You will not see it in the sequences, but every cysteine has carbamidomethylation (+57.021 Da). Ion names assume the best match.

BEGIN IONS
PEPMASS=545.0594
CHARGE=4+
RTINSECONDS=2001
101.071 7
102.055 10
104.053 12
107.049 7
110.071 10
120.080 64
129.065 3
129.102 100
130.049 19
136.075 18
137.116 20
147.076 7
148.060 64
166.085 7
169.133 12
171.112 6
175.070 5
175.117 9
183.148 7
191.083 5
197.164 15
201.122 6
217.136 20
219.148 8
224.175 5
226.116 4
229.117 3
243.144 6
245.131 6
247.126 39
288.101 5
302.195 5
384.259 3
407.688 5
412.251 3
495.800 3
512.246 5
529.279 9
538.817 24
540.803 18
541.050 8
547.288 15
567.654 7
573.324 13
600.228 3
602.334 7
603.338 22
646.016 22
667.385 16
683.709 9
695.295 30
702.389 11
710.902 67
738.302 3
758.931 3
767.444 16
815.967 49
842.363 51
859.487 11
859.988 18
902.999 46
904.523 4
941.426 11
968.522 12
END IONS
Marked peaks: 101.071 -> imm Q; 102.055 -> imm E; 104.053 -> imm M; 136.075 -> imm Y; 147.076 -> internal SS-CO; 175.070 -> internal SS; 175.117 -> y1; 201.122 -> internal LS; 217.136 -> internal IM-CO; 224.175 -> b2-H2O; 245.131 -> internal IM; 529.279 -> b5-H2O; 538.817 -> y8++; 540.803 -> precursor-NH3++++; 541.050 -> precursor-NH3++++ M+1; 547.288 -> b5; 573.324 -> y14+++; 602.334 -> y15+++; 603.338 -> y9++; 646.016 -> y16+++; 667.385 -> y10++; 683.709 -> y17+++; 702.389 -> y11-NH3++; 710.902 -> y11++; 758.931 -> y12-NH3++; 767.444 -> y12++; 815.967 -> y13++; 859.487 -> y14++; 859.988 -> y14++ M+1; 902.999 -> y15++; 968.522 -> y16++
Rank 1: KIMSSPLSKELRQKYNVR (confidence 0.99)
Monoisotopic mass: 2176.2150 Da; Cleavages seen: 11 of 17

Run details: Taxon: Homo sapiens. Sample details: material: cell lysate; method: SILAC, Q Exactive; silac pair: MCF-10A vs MCF-7. The digestion used trypsin. Ions fragmented via HCD.